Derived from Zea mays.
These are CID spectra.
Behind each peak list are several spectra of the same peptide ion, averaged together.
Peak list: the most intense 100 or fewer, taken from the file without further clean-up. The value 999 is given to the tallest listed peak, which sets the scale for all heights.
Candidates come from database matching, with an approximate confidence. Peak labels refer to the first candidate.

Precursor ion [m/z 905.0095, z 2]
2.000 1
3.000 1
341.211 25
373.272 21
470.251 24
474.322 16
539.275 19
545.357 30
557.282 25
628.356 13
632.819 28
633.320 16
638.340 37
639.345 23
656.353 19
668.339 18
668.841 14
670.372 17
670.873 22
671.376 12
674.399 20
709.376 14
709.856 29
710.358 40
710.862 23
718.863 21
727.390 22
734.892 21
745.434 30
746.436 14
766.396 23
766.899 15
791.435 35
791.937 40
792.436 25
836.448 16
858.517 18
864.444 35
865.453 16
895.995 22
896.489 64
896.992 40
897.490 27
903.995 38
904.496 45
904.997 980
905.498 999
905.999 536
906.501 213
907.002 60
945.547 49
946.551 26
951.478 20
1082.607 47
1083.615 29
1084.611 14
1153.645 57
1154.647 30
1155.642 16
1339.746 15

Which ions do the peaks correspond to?
905.498 precursor++ M+1
904.997 precursor++
905.999 precursor++ M+2
906.501 precursor++ M+3
896.489 precursor-NH3++
1153.645 y11
945.547 y9
1082.607 y10
710.358 b7-NH3
791.937 y15++ M+1
896.992 precursor-NH3++ M+1
638.340 b6-H2O
791.435 y15++
864.444 b8
545.357 y5
1154.647 y11 M+1
745.434 y7
709.856 b14-H2O++
1083.615 y10 M+1
632.819 b12++
897.490 precursor-NH3++ M+2
946.551 y9 M+1
557.282 b5
341.211 b3
792.436 y15++ M+2
470.251 b4
639.345 b6-H2O M+1
766.396 b15-H2O++
727.390 b7
670.873 y13++ M+1
895.995 precursor-H2O++
373.272 y3
718.863 b14++
734.892 y14++
951.478 b9
674.399 y6
539.275 b5-H2O
656.353 b6
668.339 b13++
858.517 y8
670.372 y13++
1155.642 y11 M+2
633.320 b12++ M+1
836.448 a8
865.453 b8 M+1
474.322 y4
1339.746 y13
766.899 b15-H2O++ M+1
746.436 y7 M+1
668.841 b13++ M+1
709.376 b7-H2O
1084.611 y10 M+2
628.356 a6
671.376 y13++ M+2

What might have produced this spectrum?
NLLESVAHSIAEATLLK
Confidence in the match: 0.99